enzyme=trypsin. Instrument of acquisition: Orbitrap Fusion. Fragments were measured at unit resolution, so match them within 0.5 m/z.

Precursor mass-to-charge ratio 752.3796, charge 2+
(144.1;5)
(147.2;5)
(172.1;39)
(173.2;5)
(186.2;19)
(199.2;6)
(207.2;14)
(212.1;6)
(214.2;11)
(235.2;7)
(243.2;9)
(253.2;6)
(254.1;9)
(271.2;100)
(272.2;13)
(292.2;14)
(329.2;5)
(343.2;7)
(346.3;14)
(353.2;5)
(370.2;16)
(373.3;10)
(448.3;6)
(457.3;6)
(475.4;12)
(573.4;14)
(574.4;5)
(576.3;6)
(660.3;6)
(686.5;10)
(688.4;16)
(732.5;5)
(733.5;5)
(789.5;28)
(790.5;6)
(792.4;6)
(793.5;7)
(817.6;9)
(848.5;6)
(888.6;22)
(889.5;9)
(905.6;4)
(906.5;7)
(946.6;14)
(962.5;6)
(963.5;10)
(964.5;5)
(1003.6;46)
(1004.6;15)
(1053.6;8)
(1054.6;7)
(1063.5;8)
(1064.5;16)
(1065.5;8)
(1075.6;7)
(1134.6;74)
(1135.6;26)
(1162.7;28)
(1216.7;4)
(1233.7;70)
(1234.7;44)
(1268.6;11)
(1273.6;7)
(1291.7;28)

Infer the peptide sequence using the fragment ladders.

A precursor at m/z 752.3796 with charge 2+ means a neutral mass of 1502.745 Da.

Start at 19.018 (water plus a proton) and follow the y series from the C-terminus:
y1 147.2: +128.2 = K/Q
y3 346.3: +199.1 = a gap that may be A + K/Q (this step gives no order)
y4 475.4: +129.1 = E
y5 574.4: +99.0 = V
y6 688.4: +114.0 = N
y7 789.5: +101.1 = T
y8 888.6: +99.1 = V
y9 1003.6: +115.0 = D
y10 1134.6: +131.0 = M
y11 1233.7: +99.1 = V
Mass difference, last y ion to MH+: 270.1 = a gap that may be N + R (this step gives no order)

b-ion series, N-terminus onward, starting at 1.007 (a proton):
b2 172.1: +171.1 = a gap that may be G + N (this step gives no order)
b3 271.2: +99.1 = V
b4 370.2: +99.0 = V

Reading, N- to C-terminus: {171.1}VVMDVTNVE{199.1}(K/Q) (unresolved stretches are given as masses).

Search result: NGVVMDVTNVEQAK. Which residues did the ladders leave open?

NG weighs 171.064, for the gap of 171.1.
QA weighs 199.096, for the gap of 199.1.
Total: 1502.740 Da calculated, 1502.745 Da from the precursor.

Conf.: 99%
Fragment annotation: 271.2 = b(3), 1134.6 = y(10), 1233.7 = y(11), 1003.6 = y(9), 1234.7 = y(11) 13C, 172.1 = b(2), 789.5 = y(7), 1135.6 = y(10) 13C, 888.6 = y(8), 688.4 = y(6), 370.2 = b(4), 1004.6 = y(9) 13C, 346.3 = y(3), 475.4 = y(4), 1268.6 = b(12)-H2O, 686.5 = y(13)-H2O++, 243.2 = a(3), 254.1 = b(3)-NH3, 889.5 = y(8) 13C, 790.5 = y(7) 13C, 253.2 = b(3)-H2O, 457.3 = y(4)-H2O, 574.4 = y(5), 144.1 = a(2), 329.2 = y(3)-NH3, 147.2 = y(1), 353.2 = b(4)-NH3, 1216.7 = y(11)-NH3